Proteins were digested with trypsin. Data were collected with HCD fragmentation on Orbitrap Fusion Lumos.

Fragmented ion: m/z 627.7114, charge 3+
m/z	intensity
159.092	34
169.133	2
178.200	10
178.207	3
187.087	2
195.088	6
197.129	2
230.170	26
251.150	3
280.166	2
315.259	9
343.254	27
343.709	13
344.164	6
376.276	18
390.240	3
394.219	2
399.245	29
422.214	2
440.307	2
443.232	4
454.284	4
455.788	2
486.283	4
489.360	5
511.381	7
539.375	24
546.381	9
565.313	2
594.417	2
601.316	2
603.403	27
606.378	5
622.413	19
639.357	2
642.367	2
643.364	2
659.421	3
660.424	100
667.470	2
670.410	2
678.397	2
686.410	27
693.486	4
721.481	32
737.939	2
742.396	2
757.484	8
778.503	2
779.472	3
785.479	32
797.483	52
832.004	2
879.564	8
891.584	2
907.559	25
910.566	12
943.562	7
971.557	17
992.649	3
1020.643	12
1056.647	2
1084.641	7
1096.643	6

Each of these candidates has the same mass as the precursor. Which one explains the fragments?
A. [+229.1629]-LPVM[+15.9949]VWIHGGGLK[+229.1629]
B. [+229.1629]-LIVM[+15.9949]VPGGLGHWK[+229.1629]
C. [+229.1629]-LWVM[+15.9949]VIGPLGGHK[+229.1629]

A ([+229.1629]-LPVM[+15.9949]VWIHGGGLK[+229.1629]).

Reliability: very high
Fragment annotation: y1 +K[+229.1629] (376.276) | y2 +L (489.360) | y3 +G (546.381) | y4 +G (603.403) | y5 +G (660.424) | y6 +H (797.483) | y6++ (399.245) | y7 +I (910.566) | y7++ (455.788) | y8 +W (1096.643) | b1 +[+229.1629]-L (343.254) | b2 +P (440.307) | b3 +V (539.375) | b4 +M[+15.9949] (686.410) | b5 +V (785.479) | b6 +W (971.557) | b7 +I (1084.641) | b4-CH4SO (622.413) | b5-CH4SO (721.481) | b6-CH4SO (907.559) | b7-CH4SO (1020.643) | a1 (315.259) | a3 (511.381) | a5 (757.484) | a6 (943.562) | a7 (1056.647) | precursor-CH4SO+++ (606.378) | int PV-CO (169.133) | int HG (195.088) | int PV (197.129) | int IH (251.150) | int PVM[+15.9949] (344.164) | int PVM[+15.9949]V (443.232) | int PVM[+15.9949]VWI (742.396) | immonium W (159.092) | intact tag (230.170)